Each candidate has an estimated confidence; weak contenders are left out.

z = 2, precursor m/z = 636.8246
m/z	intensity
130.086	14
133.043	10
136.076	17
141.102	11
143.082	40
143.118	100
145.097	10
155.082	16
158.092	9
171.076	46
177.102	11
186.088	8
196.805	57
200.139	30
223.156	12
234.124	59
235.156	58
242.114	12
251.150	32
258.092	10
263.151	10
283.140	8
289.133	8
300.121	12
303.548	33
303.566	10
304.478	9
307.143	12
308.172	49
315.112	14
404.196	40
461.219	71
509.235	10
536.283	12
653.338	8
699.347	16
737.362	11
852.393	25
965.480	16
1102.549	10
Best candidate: (+57.02)-LHLDYIGPC(+57.02)K (65%); or LH(+57.02)LDYIGPC(+57.02)K (5%); or another sequence or form (30%)
The peaks do not settle the modification site.
Measured neutral mass: 1271.635 Da
Interpreted peaks for the first candidate:
y1-NH3 130.086
immonium C(cam) 133.043
immonium Y 136.076
a1 143.118
internal-GP 155.082
internal-HL-CO 223.156
internal-HL 251.150
internal-PC(+57.02) 258.092
y2-H2O 289.133
y2 307.143
b2 308.172
internal-GPC(+57.02) 315.112
y3 404.196
y4 461.219
b4 536.283
b5 699.347
y6 737.362
y7 852.393
y8 965.480

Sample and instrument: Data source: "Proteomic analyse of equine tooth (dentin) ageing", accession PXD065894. The origin of the sample is Equus caballus. Experimental condition: material: dentin. Digestion enzyme: trypsin. Data acquired on Q Exactive HF.